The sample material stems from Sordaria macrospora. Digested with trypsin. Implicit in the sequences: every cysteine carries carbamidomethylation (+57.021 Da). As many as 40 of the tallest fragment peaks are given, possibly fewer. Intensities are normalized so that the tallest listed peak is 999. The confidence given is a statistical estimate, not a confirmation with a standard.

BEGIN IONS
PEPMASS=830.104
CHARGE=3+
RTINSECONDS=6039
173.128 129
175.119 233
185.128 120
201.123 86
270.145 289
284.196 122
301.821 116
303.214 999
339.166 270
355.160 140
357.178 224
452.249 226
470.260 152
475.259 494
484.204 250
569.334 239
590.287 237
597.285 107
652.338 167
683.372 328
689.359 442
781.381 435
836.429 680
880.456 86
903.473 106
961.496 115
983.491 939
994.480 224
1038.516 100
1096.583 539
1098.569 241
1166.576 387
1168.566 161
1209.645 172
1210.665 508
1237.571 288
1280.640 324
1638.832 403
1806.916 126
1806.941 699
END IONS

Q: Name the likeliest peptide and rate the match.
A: PATSIVNPAGEEILLFFVDGDKR
Confidence: 99%

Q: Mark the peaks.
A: int. SI-CO at 173.13; y1 at 175.12; int. SI at 201.12; b3 at 270.15; y2 at 303.21; b4-H2O at 339.17; int. PAGE at 355.16; b4 at 357.18; b5-H2O at 452.25; b5 at 470.26; y4 at 475.26; int. PAGEE at 484.20; b6 at 569.33; y5 at 590.29; int. PAGEEI at 597.29; b7 at 683.37; y6 at 689.36; y7 at 836.43; y16++ at 903.47; y8 at 983.49; y9 at 1096.58; b12 at 1166.58; y10 at 1209.65